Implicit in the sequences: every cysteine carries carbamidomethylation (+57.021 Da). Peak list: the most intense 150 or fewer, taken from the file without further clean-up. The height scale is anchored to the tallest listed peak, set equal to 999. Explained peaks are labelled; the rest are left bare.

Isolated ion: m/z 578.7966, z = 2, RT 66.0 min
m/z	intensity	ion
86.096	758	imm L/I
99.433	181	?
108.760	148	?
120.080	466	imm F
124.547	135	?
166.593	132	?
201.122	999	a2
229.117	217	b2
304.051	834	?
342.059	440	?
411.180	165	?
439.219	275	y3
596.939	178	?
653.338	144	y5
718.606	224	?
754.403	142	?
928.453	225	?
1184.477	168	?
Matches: {"DIFQTIYEK": "good"}
Mods: none
Theoretical neutral mass: 1155.5812 Da
Precursor mass error: -2.2 ppm
Share of listed intensity explained: 49%
Precursor neutral mass: 1155.579 Da
Order taken from the database: D1-I2, F3-Q4, T5-I6, Y7-K9

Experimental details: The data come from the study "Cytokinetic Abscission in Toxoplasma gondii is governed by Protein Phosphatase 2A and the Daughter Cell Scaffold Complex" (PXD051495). Derived from Toxoplasma gondii. Enzyme used for proteolysis: trypsin. What were the spectra measured on? Q Exactive HF.